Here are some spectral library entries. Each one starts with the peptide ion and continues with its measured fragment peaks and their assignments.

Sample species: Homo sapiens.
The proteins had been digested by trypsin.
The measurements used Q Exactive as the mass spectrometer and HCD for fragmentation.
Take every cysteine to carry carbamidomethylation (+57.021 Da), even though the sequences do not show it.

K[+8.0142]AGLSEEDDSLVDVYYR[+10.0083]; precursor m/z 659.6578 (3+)
  [102.055,1246] (Imm-E)
  [110.072,9233]
  [120.081,2394]
  [129.102,6309]
  [130.086,1146]
  [136.076,5493] (Imm-Y)
  [137.116,2910]
  [147.113,2078]
  [173.128,1088] (LS-CO internal)
  [185.127,3608] (y1+)
  [187.108,1123] (VD-CO internal)
  [201.123,1198] (LS internal)
  [215.103,1100] (VD internal)
  [223.155,6431]
  [251.150,3896]
  [260.197,1113]
  [330.166,1523] (LSE internal)
  [348.191,1469] (y2+)
  [362.182,1581]
  [462.268,1462]
  [463.756,1312]
  [464.259,1382]
  [511.252,3481] (y3+)
  [512.245,875]
  [528.299,1096]
  [529.285,950]
  [610.321,5688] (y4+)
  [724.349,943]
  [725.348,10000] (y5+)
  [789.450,914]
  [824.416,6216] (y6+)
  [938.496,1511]
  [953.430,970] (b9+)
  [1022.447,2458] (b10-H2O+)
  [1040.457,2646] (b10+)
  [1067.534,4548]
  [1153.542,1387] (b11+)
  [1180.623,1261]
  [1188.650,884]
  [1189.643,1245]
Confidence: confident

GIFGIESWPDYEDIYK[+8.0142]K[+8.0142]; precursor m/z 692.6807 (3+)
  [102.055,548] (Imm-E)
  [110.071,447]
  [120.081,10000] (Imm-F)
  [129.102,524]
  [130.065,765]
  [132.081,474]
  [136.075,1852] (Imm-Y)
  [137.116,1914] (y1-H2O+)
  [143.118,9775] (a2+)
  [155.127,654] (y1+)
  [159.091,5039] (Imm-W)
  [171.112,2632] (b2+)
  [175.119,643]
  [187.086,609]
  [197.128,605]
  [199.071,524]
  [199.180,548]
  [201.123,476]
  [205.097,917] (FG internal)
  [213.087,969] (PD internal)
  [215.139,799] (IE-CO internal)
  [228.134,556]
  [243.133,943] (IE internal)
  [244.091,529]
  [246.123,742] (SW-CO internal)
  [273.159,589]
  [274.118,668] (SW internal)
  [291.235,640] (y2+)
  [300.176,560] (YK[+8.0142] internal)
  [318.181,826] (b3+)
  [375.203,637] (b4+)
  [454.299,887] (y3+)
  [567.382,602] (y4+)
  [593.800,1172] (y9++)
  [620.218,1384] (PDYED internal)
  [682.409,553] (y5+)
  [733.299,493] (PDYEDI internal)
  [974.514,992] (y7+)
  [1089.543,668] (y8+)
  [1186.593,4109] (y9+)
Confidence: confident

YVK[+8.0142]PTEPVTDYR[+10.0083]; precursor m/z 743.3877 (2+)
  [101.071,255]
  [110.071,1104]
  [120.080,231]
  [129.101,635]
  [130.065,778]
  [130.086,249]
  [136.075,1908] (Imm-Y)
  [136.112,526]
  [137.116,10000]
  [138.066,442]
  [145.060,272]
  [147.112,398]
  [159.091,545]
  [175.118,509]
  [181.096,244]
  [185.126,553] (y1+)
  [210.025,231]
  [234.168,254] (K[+8.0142]P internal)
  [235.143,2294] (a2+)
  [236.184,262] (VK[+8.0142] internal)
  [246.155,554]
  [263.138,448] (b2+)
  [270.106,712]
  [284.159,462]
  [348.188,4097] (y2+)
  [544.262,492] (y9++)
  [560.275,2068]
  [612.324,809] (y10++)
  [624.408,565]
  [645.499,227]
  [659.344,928]
  [760.381,1841] (y6+)
  [822.399,258]
  [876.446,253]
  [889.425,216] (y7+)
  [990.456,609]
  [1069.502,443] (y9-H2O+)
  [1086.501,536]
  [1087.522,5796] (y9+)
  [1223.638,424] (y10+)
Confidence: confident

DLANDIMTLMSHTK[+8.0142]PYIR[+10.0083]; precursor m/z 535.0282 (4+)
  [101.071,928]
  [104.053,1666] (Imm-M)
  [110.072,1835] (Imm-H)
  [120.081,920]
  [141.066,539]
  [157.133,1064]
  [183.113,1266]
  [185.128,2349] (y1+)
  [186.087,979] (AN internal)
  [187.144,1379] (TL-CO internal)
  [201.123,10000] (a2+)
  [215.139,550] (TL internal)
  [225.098,594] (SH internal)
  [228.134,617]
  [229.118,2930] (b2+)
  [230.077,1006] (ND internal)
  [299.061,2343]
  [300.153,771] (b3+)
  [301.114,1978] (AND internal)
  [313.185,4260]
  [369.176,867]
  [415.035,686]
  [428.213,1077]
  [466.774,617] (y7++)
  [510.290,805] (y8++)
  [558.327,2159] (y4+)
  [575.810,1367] (y9++)
  [614.312,692]
  [632.354,887] (y10++)
  [682.876,1663] (y11++)
  [694.442,1022] (y5+)
  [739.391,684] (y12-H2O++)
  [748.395,1503] (y12++)
  [764.886,583]
  [795.482,1560] (y6+)
  [800.406,897]
  [930.444,663]
  [932.547,839] (y7+)
  [1019.572,1227] (y8+)
  [1150.612,787] (y9+)
Confidence: confident